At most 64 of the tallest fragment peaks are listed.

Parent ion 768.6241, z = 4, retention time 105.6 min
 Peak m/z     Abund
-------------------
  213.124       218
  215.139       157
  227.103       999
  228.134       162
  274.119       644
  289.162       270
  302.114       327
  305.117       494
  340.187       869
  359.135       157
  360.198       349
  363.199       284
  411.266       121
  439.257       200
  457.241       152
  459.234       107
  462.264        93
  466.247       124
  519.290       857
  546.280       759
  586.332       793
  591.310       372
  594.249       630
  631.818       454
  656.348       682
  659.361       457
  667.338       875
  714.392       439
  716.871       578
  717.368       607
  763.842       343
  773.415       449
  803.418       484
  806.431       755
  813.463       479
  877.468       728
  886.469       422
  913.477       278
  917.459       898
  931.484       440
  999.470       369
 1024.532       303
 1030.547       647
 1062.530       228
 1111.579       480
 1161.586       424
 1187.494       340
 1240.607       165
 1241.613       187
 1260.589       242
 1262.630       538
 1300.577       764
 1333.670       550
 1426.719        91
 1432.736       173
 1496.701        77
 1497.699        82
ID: DWGWKHDFDLPELVATMLNFHGVSTR
Conf.: high
PTMs: none; Calculated mass: 3070.4760 Da; Precursor mass error: -2.8 ppm; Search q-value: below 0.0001; From protein: L-threonine 3-dehydrogenase, mitochondrial (Tdh, Q8K3F7); Protein positions: 343-368; Residues whose order the peaks leave open: D1-W2, W4-D9, P11-E12, S24-R26
Peak annotations: 227.103 -> int PE; 228.134 -> int LN; 274.119 -> a2; 302.114 -> b2; 340.187 -> int LPE; 359.135 -> b3; 363.199 -> y3; 439.257 -> int PELV; 459.234 -> y8 2+; 462.264 -> y4; 519.290 -> y5; 591.310 -> y16 3+; 594.249 -> b9 2+; 631.818 -> y11 2+; 656.348 -> y6; 667.338 -> y12 2+; 716.871 -> y13 2+; 717.368 -> y13 2+ 13C; 763.842 -> b12 2+; 773.415 -> y14 2+; 803.418 -> y7; 886.469 -> y16 2+; 917.459 -> y8; 1030.547 -> y9; 1161.586 -> y10; 1187.494 -> b9; 1262.630 -> y11; 1300.577 -> b10; 1333.670 -> y12; 1432.736 -> y13

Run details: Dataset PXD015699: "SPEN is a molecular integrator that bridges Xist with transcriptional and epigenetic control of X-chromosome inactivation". Organism of origin: Mus musculus. Recorded for this sample: material: nuclear extract; extract: GFP-trap immunoprecipitate. Proteins were cut into peptides with trypsin. The instrument in this experiment was Q Exactive HF-X; ions were fragmented by HCD.